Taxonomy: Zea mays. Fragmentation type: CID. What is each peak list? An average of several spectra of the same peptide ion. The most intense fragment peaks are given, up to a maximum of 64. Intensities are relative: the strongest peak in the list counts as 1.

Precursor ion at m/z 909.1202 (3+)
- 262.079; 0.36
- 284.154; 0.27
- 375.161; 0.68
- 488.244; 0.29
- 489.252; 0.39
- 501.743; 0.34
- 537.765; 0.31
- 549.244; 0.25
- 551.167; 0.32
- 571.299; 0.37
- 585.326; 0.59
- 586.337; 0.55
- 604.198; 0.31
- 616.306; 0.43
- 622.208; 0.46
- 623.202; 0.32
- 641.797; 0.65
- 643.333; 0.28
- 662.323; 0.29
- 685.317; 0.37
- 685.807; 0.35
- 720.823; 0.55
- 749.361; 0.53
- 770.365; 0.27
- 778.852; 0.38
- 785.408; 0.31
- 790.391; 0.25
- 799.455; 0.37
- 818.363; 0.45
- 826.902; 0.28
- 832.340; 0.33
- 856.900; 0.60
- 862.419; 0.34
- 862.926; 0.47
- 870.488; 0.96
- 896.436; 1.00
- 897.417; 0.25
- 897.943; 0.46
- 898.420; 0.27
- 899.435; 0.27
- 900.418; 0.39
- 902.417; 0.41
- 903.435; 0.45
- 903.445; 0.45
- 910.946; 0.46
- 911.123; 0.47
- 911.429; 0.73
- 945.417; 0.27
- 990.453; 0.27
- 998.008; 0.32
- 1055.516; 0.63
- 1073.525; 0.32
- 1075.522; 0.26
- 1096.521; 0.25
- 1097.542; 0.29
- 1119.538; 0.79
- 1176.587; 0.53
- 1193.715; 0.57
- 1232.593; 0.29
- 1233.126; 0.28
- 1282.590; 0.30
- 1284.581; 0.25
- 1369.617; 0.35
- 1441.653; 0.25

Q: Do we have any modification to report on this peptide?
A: Yes, the following: carbamidomethylation on C2.

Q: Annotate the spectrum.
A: {"y13": 1282.590, "y13^2": 641.797, "y14 +S": 1369.617, "y14^2": 685.317, "y15^2 +A": 720.823, "y16^2 +V": 770.365, "y17^2 +L": 826.902, "y18^2 +A": 862.419, "y19^2 +A": 897.943, "y21^2 +SL": 998.008, "y22^2 +D": 1055.516, "y23^2 +Q": 1119.538, "y25^2 +IL": 1232.593, "b2 +TC(+57.02)": 262.079, "b3 +I": 375.161, "b4 +L": 488.244, "b5 +Q": 616.306, "b7 +DS": 818.363, "b10 +LAA": 1073.525, "precursor-NH3^3": 903.445, "y14^2 M+1": 685.807, "y18^2 M+1": 862.926}

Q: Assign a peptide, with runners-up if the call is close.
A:
1) TC(+57.02)ILQDSLAALVASPDESSANHAGAVK, secure, 99%

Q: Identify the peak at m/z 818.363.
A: The ion at m/z 818.363 is b7, corresponding to the first 7 residues (TCILQDS), charge 1+.

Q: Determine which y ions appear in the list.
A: y13, y14, y15, y16, y17, y18, y19, y21, y22, y23 and y25.

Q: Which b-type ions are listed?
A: b2, b3, b4, b5, b7 and b10.